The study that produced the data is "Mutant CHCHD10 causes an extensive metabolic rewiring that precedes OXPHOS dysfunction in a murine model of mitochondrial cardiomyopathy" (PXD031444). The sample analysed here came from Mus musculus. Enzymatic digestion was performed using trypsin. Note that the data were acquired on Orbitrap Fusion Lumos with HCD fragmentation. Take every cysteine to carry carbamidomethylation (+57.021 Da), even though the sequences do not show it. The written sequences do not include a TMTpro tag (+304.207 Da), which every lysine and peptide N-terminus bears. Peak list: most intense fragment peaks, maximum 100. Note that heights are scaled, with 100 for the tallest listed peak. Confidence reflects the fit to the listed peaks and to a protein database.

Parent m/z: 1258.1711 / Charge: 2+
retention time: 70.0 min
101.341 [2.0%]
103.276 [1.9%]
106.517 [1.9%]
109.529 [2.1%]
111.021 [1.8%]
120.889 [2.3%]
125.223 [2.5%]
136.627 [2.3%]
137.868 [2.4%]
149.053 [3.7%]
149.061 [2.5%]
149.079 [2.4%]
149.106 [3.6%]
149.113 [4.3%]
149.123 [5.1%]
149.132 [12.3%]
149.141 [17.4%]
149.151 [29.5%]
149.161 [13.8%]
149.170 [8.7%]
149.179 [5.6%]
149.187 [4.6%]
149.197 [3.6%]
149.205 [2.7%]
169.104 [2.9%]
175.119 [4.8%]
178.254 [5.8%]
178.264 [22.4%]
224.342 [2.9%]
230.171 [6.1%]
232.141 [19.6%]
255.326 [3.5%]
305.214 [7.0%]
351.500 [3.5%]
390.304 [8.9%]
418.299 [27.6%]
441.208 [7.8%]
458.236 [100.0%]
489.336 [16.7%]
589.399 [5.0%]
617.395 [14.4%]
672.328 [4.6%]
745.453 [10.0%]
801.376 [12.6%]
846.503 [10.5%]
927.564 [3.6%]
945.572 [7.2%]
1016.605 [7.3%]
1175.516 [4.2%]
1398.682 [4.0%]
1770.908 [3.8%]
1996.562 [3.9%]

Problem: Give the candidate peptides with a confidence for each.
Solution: LAQQTVATGVVNIDEVDPEGR - 0.99

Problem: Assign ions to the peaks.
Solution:
175.119: y1
232.141: y2
458.236: y4
672.328: y6
801.376: y7
1398.682: y13
1770.908: y17
418.299: b1
489.336: b2
617.395: b3
745.453: b4
846.503: b5
945.572: b6
1016.605: b7
441.208: y4-NH3
927.564: b6-H2O
390.304: a1
589.399: a3
305.214: whole tag

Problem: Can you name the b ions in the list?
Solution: b1, b2, b3, b4, b5, b6 and b7.